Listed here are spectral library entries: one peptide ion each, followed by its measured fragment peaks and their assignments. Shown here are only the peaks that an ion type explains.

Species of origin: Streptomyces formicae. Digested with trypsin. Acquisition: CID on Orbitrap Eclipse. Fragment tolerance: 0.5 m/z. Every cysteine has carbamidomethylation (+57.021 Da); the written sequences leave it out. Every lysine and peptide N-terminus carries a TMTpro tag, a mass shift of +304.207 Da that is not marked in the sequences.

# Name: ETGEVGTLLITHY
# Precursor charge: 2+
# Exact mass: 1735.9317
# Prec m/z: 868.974
1) moz=1317.77 i=100 label=b10
2) moz=1204.68 i=63 label=b9
3) moz=1418.82 i=54 label=b11
4) moz=769.50 i=46 label=b12-H2O(2+)
5) moz=1091.63 i=36 label=b8
6) moz=1400.80 i=30 label=b11-H2O
7) moz=778.43 i=29 label=b12(2+)
8) moz=420.17 i=26 label=y3
9) moz=860.01 i=24 label=prec-H2O(2+)
10) moz=820.46 i=20 label=b5
11) moz=319.12 i=20 label=y2
12) moz=721.38 i=19 label=b4
13) moz=978.53 i=16 label=b7
14) moz=960.52 i=12 label=b7-H2O
15) moz=533.26 i=12 label=y4
16) moz=1318.77 i=11 label=b10 13C
17) moz=434.31 i=10 label=b1
18) moz=1073.57 i=10 label=b8-H2O
19) moz=1303.68 i=10 label=y12
20) moz=1205.54 i=8 label=b9 13C
21) moz=301.13 i=7 label=y2-H2O
22) moz=917.60 i=7 label=y8
23) moz=646.26 i=7 label=y5
24) moz=759.43 i=6 label=y6
25) moz=1016.63 i=6 label=y9
26) moz=1202.65 i=4 label=y11
27) moz=877.47 i=4 label=b6
28) moz=1401.67 i=4 label=b11-H2O 13C
29) moz=535.30 i=4 label=b2
30) moz=1299.79 i=3 label=b10-H2O
31) moz=1092.52 i=3 label=b8 13C
32) moz=821.46 i=3 label=b5 13C
33) moz=402.21 i=2 label=y3-H2O
34) moz=760.40 i=2 label=y6 13C
35) moz=1176.68 i=2 label=a9
36) moz=1186.73 i=2 label=b9-H2O
37) moz=1017.65 i=2 label=y9 13C
38) moz=842.51 i=2 label=y7-H2O
Certainty: 99%

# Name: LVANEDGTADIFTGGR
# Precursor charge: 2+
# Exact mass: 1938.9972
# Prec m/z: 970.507
1) moz=994.52 i=100 label=y10
2) moz=946.54 i=91 label=b6
3) moz=1290.66 i=83 label=b10
4) moz=650.37 i=80 label=y6
5) moz=1423.66 i=61 label=y14
6) moz=1522.73 i=55 label=y15
7) moz=418.25 i=31 label=b1
8) moz=517.40 i=31 label=b2
9) moz=1109.46 i=22 label=y11
10) moz=1352.66 i=22 label=y13
11) moz=995.41 i=22 label=y10 13C
12) moz=1403.76 i=19 label=b11
13) moz=831.54 i=16 label=b5
14) moz=588.45 i=14 label=b3
15) moz=702.49 i=13 label=b4
16) moz=1424.63 i=12 label=y14 13C
17) moz=390.29 i=11 label=a1 or y4
18) moz=1523.69 i=10 label=y15 13C
19) moz=1291.67 i=9 label=b10 13C
20) moz=1550.76 i=8 label=b12
21) moz=947.47 i=8 label=b6 13C
22) moz=1238.55 i=8 label=y12
23) moz=765.41 i=8 label=y7
24) moz=651.35 i=8 label=y6 13C
25) moz=1220.59 i=7 label=y12-H2O
26) moz=961.53 i=7 label=prec-H2O(2+)
27) moz=1175.71 i=7 label=b9
28) moz=537.27 i=7 label=y5
29) moz=976.57 i=7 label=y10-H2O
30) moz=1272.80 i=6 label=b10-H2O
31) moz=1335.58 i=5 label=y13-NH3
32) moz=1765.89 i=5 label=b15
33) moz=632.34 i=4 label=y6-H2O
34) moz=1353.58 i=4 label=y13 13C
35) moz=1709.00 i=4 label=b14
36) moz=1404.71 i=4 label=b11 13C
37) moz=836.45 i=4 label=y8
38) moz=1766.91 i=4 label=b15 13C
39) moz=489.36 i=3 label=a2
40) moz=703.43 i=3 label=b4 13C
41) moz=1003.62 i=3 label=b7
42) moz=1406.60 i=3 label=y14-NH3
43) moz=1239.70 i=3 label=y12 13C
44) moz=1505.63 i=3 label=y15-NH3
Certainty: 99%